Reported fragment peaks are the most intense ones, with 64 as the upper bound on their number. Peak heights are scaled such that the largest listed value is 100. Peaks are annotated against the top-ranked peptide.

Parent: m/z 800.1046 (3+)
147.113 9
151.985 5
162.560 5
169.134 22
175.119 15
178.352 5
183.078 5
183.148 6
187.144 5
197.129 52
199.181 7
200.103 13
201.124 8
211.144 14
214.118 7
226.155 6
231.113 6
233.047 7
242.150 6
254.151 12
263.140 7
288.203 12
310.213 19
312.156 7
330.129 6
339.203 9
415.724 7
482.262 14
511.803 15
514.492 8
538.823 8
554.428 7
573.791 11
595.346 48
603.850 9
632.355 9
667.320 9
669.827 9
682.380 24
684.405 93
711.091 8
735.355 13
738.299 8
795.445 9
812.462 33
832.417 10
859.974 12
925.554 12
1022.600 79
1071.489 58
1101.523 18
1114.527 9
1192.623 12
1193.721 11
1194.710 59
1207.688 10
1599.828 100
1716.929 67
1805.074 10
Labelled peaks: 175.119 = y1 +R; 288.203 = y2 +I; 684.405 = y6; 812.462 = y7 +Q; 925.554 = y8 +L; 1022.600 = y9 +P; 511.803 = y9++; 603.850 = y11++ +PS; 632.355 = y12++ +G; 1716.929 = y17; 482.262 = b5; 595.346 = b6 +I; 682.380 = b7 +S; 1192.623 = b13; 169.134 = internal PV-CO; 183.148 = internal PL-CO; 197.129 = internal PV; 201.124 = internal IS; 211.144 = internal PL; 242.150 = internal LQ; 254.151 = internal PGV; 310.213 = internal PVI; 312.156 = internal DPV; 339.203 = internal PLQ
Ranking:
1. LGDPVISPGVAEGPSPLQGPLEIR, probability 90%
PTMs: none | Precursor error: +0.7 ppm | Bonds covered: 11 of 23 | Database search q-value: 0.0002 | From protein: Uncharacterized protein (8030474K03Rik, Q8BZY1) | Observed mass: 2397.292 Da

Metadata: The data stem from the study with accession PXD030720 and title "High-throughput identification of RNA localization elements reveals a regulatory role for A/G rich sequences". Taxon: Mus musculus. Sample conditions: material: RNA pull-down eluate from differentiated neuronal cell lysate; extract: desthiobiotinylated RNA affinity purification. enzyme=trypsin. Data were collected on Q Exactive HF. Note that fragments of known charge are reported as if singly charged.